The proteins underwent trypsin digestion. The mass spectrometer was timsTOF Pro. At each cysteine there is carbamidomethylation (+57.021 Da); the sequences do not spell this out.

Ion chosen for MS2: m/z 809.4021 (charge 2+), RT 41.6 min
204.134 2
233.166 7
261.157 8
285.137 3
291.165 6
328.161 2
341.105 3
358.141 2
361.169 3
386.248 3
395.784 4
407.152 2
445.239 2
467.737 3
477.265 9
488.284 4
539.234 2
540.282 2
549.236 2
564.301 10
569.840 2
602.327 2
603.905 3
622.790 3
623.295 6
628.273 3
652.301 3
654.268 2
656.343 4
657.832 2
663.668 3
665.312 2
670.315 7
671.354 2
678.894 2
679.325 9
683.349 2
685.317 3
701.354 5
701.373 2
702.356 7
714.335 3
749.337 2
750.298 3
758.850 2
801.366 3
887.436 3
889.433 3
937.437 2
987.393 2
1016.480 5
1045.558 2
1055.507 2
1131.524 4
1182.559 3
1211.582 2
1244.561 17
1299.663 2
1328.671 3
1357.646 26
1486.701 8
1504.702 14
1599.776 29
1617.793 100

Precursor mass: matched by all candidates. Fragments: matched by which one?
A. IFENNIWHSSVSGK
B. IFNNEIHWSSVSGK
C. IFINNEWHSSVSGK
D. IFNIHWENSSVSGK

IFINNEWHSSVSGK (C). Matches among the b and y ions: 10 for A, 9 for B, 15 for C and 9 for D.

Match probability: 0.99
Fragment assignments:
* 1617.793 = precursor+
* 1357.646 = y12+
* 1244.561 = y11+
* 1504.702 = y13+
* 564.301 = y6+
* 477.265 = y5+
* 679.325 = y12++
* 1486.701 = y13-H2O+
* 261.157 = b2+
* 233.166 = a2+
* 670.315 = y12-H2O++
* 291.165 = y3+
* 1016.480 = y9+
* 701.354 = y7+
* 488.284 = b4+
* 887.436 = y8+
* 622.790 = y11++
* 714.335 = b6-NH3+
* 361.169 = int(SSVS)
* 602.327 = b5+
* 683.349 = y7-H2O+
* 204.134 = y2+